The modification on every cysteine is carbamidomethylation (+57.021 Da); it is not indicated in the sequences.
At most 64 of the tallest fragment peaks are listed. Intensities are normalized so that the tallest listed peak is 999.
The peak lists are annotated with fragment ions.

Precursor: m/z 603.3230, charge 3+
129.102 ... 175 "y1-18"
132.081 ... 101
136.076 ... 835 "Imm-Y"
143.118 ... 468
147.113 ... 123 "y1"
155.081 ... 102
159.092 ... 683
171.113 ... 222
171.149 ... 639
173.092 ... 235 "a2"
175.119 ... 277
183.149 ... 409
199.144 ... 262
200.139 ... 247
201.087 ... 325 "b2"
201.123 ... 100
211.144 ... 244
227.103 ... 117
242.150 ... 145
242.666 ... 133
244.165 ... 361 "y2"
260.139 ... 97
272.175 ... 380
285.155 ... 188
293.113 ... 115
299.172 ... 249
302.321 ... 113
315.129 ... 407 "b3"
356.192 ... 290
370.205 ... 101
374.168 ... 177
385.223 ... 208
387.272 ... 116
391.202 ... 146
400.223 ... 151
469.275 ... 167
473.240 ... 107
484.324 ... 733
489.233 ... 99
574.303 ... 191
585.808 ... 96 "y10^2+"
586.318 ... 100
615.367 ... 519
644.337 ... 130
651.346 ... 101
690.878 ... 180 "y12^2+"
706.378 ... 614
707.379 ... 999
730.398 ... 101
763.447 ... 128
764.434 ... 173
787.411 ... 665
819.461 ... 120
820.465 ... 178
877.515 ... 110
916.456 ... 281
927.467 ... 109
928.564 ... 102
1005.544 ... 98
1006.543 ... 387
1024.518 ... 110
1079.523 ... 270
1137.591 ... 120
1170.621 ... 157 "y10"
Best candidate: AENIPIYDLVHADIPK
Reliability: 90%
Modified residues: none | Elemental formula: C83H130N20O25 | Monoisotopic mass: 1806.9516 Da | Bond coverage: 6 of 15 | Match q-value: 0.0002 | Protein: Uncharacterized protein (QR46_0932, A0A132NYA0) | Protein positions: 81-96 | Measured neutral mass: 1806.947 Da

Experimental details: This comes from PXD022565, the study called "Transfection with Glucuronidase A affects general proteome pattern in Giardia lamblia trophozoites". The sample derives from Giardia duodenalis assemblage B. The sample: strain: WBC6; material: trophozoites; genotype: wild type (untransfected); medium: modified TYI-S-33. The proteins were cleaved with trypsin. The fragmentation method was HCD, and the measurements were made on Q Exactive HF.